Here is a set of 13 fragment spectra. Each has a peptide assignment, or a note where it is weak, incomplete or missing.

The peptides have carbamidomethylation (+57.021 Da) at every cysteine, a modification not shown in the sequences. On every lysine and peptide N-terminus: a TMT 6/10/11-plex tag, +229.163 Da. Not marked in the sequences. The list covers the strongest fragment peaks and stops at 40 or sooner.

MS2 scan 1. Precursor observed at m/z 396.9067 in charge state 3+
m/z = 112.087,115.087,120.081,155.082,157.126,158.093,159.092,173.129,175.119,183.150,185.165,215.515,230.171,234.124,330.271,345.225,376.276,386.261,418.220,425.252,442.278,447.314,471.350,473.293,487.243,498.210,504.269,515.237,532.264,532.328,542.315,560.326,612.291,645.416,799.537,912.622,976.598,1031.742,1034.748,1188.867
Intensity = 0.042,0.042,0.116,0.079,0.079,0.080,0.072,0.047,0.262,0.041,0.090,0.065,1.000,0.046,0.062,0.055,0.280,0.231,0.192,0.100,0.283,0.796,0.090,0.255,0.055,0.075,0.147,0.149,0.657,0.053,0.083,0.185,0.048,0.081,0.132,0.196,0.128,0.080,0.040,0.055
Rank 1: unassigned
Neutral mass: 1187.698 Da

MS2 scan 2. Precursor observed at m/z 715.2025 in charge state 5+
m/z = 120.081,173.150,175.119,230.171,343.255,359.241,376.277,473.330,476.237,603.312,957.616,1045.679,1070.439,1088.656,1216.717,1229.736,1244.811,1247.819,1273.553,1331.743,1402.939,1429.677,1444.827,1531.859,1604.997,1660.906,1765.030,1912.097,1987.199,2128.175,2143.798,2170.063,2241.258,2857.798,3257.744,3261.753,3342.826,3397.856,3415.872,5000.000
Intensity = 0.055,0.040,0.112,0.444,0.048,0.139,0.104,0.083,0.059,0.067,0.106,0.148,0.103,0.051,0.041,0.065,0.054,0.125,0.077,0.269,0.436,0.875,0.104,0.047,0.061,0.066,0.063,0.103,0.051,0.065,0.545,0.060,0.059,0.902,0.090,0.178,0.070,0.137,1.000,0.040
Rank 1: LQKEMQDLSEFCSDKPKSGAK
Probability: 0.99
Error: -0.1 ppm | Neutral mass: 3570.976 Da
Peaks accounted for: y1 (376.277), y6 (1045.679), y7 (1402.939), y9 (1604.997), y10 (1765.030), y11 (1912.097), y13 (2128.175), y14 (2241.258), b1 (343.255), b4 (957.616), b5 (1088.656), b6 (1216.717), b7 (1331.743), b8 (1444.827), b9 (1531.859), b10 (1660.906), b14 (2170.063), imm F (120.081), whole tag (230.171)

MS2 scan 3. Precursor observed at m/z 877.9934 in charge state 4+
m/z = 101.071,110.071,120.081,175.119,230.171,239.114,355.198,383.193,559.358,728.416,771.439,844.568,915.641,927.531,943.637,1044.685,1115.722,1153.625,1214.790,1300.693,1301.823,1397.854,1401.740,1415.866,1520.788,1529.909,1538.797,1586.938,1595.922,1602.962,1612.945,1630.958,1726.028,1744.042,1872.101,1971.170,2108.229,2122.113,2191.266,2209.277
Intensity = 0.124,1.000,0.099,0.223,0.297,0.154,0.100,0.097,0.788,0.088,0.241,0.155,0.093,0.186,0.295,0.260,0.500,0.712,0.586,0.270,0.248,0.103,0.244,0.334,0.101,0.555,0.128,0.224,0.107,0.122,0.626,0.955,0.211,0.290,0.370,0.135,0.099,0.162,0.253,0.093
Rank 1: SGKLVTAVSNNTIQVHTFPEGVPDGILTR
Probability: 0.99
Error: -0.3 ppm | Neutral mass: 3507.944 Da
Peaks accounted for: y1 (175.119), y5 (559.358), y7 (771.439), y9 (927.531), y11 (1153.625), y12 (1300.693), y13 (1401.740), y14 (1538.797), b4 (844.568), b5 (943.637), b6 (1044.685), b7 (1115.722), b8 (1214.790), b9 (1301.823), b10 (1415.866), b11 (1529.909), b12 (1630.958), b13 (1744.042), b14 (1872.101), b15 (1971.170), b16 (2108.229), b17 (2209.277), y14-H2O (1520.788), b10-H2O (1397.854), b12-H2O (1612.945), b13-H2O (1726.028), b17-H2O (2191.266), a5 (915.641), a12 (1602.962), internal HT (239.114), internal PEGV (383.193), imm Q (101.071), imm H (110.071), imm F (120.081), whole tag (230.171)

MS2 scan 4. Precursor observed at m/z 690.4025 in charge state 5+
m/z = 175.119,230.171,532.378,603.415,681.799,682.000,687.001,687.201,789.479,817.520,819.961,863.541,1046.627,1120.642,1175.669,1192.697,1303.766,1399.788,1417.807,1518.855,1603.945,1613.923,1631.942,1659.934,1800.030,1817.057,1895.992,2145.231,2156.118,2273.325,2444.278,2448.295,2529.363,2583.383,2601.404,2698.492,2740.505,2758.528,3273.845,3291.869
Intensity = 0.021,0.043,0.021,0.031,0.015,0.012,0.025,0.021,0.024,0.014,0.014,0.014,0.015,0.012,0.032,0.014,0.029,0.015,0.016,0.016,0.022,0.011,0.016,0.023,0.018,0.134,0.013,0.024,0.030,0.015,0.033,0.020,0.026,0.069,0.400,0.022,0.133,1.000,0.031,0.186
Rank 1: unassigned
Neutral mass: 3446.976 Da

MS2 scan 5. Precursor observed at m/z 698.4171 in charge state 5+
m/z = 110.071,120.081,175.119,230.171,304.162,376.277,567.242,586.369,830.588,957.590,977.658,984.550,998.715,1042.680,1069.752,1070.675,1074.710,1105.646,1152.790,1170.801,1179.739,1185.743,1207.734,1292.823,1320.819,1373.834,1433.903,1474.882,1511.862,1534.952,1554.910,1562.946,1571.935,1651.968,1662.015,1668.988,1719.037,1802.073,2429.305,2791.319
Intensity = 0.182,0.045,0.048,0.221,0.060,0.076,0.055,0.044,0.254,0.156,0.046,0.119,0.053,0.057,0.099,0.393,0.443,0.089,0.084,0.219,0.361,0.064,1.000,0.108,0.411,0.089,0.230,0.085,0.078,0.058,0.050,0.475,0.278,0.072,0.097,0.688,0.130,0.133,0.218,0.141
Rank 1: GQAGGKLHIIEVGTPPTGNQPFPKK
Probability: 0.99
Error: +0.1 ppm | Neutral mass: 3487.049 Da
Peaks accounted for: y1 (376.277), y3 (830.588), y4 (977.658), y5 (1074.710), y8 (1373.834), y9 (1474.882), y10 (1571.935), y11 (1668.988), b6 (957.590), b7 (1070.675), b8 (1207.734), b9 (1320.819), b10 (1433.903), b11 (1562.946), b12 (1662.015), b13 (1719.037), y6-NH3 (1185.743), y10-NH3 (1554.910), y11-NH3 (1651.968), b14-H2O (1802.073), a7 (1042.680), a8 (1179.739), a9 (1292.823), a11 (1534.952), imm H (110.071), imm F (120.081), whole tag (230.171)

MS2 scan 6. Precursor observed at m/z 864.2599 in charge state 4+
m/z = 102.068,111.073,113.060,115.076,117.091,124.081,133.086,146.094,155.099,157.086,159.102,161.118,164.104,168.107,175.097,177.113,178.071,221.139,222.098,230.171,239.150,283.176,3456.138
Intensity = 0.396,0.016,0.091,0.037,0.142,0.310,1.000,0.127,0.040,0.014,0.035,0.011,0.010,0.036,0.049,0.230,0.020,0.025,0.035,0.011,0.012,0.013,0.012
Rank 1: no confident match
Neutral mass: 3453.010 Da

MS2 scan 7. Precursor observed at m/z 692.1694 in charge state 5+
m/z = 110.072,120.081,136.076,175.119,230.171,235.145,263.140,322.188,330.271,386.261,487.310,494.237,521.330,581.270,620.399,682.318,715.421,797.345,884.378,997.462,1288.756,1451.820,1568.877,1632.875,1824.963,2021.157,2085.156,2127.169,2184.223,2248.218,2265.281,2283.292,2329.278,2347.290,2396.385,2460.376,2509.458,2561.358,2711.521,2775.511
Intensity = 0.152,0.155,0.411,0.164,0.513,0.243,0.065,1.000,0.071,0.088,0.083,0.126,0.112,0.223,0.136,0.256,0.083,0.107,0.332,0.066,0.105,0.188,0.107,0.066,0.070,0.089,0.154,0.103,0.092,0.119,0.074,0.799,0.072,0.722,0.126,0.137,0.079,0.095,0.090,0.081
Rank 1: unidentified
Neutral mass: 3455.811 Da

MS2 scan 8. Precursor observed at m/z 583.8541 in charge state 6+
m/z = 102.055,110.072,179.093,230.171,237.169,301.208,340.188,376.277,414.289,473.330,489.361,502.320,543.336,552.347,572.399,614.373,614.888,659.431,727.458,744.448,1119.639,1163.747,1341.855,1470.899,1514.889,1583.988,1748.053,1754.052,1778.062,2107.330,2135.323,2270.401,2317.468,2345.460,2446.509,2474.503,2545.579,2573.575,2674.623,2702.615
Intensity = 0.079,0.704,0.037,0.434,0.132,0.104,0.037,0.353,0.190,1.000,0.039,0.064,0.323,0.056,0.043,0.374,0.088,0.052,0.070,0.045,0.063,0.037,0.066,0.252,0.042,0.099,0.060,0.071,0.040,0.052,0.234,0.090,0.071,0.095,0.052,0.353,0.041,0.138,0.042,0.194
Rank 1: AIEALSGKIELHGKPIEVEHSVPK
Probability: 0.99
Error: +0.5 ppm | Neutral mass: 3497.081 Da
Peaks accounted for: y1 (376.277), y2 (473.330), y2++ (237.169), y3 (572.399), y4 (659.431), b1 (301.208), b2 (414.289), b3 (543.336), b4 (614.373), b5 (727.458), b8++ (614.888), b9 (1341.855), b10 (1470.899), b11 (1583.988), b13 (1778.062), b14 (2135.323), b16 (2345.460), b17 (2474.503), b18 (2573.575), b19 (2702.615), a14 (2107.330), a16 (2317.468), a17 (2446.509), a18 (2545.579), a19 (2674.623), internal PIE (340.188), internal SGK (502.320), internal HGK (552.347), imm E (102.055), imm H (110.072), whole tag (230.171)

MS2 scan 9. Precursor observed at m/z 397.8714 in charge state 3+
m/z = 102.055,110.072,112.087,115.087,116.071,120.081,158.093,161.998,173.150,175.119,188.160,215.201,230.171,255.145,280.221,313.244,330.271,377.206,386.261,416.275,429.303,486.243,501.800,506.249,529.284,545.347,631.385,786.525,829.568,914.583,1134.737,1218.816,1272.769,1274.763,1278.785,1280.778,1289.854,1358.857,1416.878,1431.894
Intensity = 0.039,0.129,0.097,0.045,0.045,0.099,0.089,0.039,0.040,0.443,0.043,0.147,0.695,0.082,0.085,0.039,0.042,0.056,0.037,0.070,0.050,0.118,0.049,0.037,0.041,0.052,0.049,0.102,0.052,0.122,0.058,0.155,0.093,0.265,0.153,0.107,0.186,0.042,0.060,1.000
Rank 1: unknown
Neutral mass: 1190.592 Da

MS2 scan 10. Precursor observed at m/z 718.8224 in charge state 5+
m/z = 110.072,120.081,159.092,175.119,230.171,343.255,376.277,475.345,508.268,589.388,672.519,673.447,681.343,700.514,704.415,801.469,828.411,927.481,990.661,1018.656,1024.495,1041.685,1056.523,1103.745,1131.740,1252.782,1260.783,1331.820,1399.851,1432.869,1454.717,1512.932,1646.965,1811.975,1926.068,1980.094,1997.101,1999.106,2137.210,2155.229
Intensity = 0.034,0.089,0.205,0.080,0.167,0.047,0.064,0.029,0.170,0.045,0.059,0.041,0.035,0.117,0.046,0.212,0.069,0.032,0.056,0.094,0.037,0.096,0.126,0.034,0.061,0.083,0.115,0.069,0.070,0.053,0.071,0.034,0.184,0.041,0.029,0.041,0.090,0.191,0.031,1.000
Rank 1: GGLKLNPNFLVDFGKEPLGPALAHELR
Probability: 0.60
Neutral mass: 3589.076 Da
Peaks accounted for: y1 (175.119), b6 (1041.685), b8 (1252.782), b9 (1399.851), b10 (1512.932), imm H (110.072), imm F (120.081), whole tag (230.171)

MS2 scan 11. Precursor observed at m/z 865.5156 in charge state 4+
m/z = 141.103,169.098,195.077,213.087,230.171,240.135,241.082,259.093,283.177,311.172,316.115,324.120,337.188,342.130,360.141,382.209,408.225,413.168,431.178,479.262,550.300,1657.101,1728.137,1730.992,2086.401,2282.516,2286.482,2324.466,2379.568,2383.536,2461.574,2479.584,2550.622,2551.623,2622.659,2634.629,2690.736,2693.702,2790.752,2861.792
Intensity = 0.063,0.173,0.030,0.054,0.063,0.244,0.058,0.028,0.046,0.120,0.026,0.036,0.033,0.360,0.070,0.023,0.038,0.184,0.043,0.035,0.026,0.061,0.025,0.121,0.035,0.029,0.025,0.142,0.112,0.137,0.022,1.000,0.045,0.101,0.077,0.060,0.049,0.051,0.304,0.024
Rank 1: unassigned
Neutral mass: 3458.033 Da

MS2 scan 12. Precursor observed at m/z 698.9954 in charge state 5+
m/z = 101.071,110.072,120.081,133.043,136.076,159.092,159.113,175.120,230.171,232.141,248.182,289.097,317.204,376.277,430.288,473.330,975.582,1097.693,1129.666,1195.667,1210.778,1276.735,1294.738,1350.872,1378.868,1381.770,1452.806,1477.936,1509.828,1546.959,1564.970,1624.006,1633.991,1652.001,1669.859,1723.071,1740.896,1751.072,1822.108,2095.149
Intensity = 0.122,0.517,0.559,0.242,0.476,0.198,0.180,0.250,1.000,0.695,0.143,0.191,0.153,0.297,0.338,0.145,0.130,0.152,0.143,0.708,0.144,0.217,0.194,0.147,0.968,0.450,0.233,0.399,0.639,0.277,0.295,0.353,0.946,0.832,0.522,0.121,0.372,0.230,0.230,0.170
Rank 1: SIPTLISRLPAVSSVACGASVGYAVTKDGR
Probability: 0.99
Error: +0.7 ppm | Neutral mass: 3489.941 Da
Peaks accounted for: y1 (175.120), y2 (232.141), y7 (975.582), y9 (1195.667), y10 (1294.738), y11 (1381.770), y12 (1452.806), y13 (1509.828), y14 (1669.859), y15 (1740.896), b1 (317.204), b2 (430.288), b8 (1097.693), b9 (1210.778), b11 (1378.868), b12 (1477.936), b13 (1564.970), b14 (1652.001), b15 (1751.072), b16 (1822.108), y10-H2O (1276.735), b13-H2O (1546.959), b14-H2O (1633.991), a11 (1350.872), a14 (1624.006), a15 (1723.071), internal ACG (289.097), imm C(cam) (133.043), imm Y (136.076), whole tag (230.171)

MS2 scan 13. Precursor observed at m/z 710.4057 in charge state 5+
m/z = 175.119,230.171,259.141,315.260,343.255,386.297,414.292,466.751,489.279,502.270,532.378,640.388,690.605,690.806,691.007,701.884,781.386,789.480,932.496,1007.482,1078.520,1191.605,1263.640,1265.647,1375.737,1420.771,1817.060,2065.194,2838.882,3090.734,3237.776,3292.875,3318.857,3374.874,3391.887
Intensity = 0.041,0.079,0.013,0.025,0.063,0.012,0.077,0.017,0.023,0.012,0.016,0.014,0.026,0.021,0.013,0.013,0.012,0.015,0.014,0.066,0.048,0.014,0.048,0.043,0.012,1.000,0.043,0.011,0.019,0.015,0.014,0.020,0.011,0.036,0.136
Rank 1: no reliable match
Neutral mass: 3546.992 Da

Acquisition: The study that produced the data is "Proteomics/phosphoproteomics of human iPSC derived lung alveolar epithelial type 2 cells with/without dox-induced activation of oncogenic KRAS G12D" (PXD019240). The sample comes from Homo sapiens. The digest was prepared with trypsin. Mass spectrometer: Q Exactive HF-X. Processing: isotope clusters collapsed and converted to charge 1; other peaks left as measured.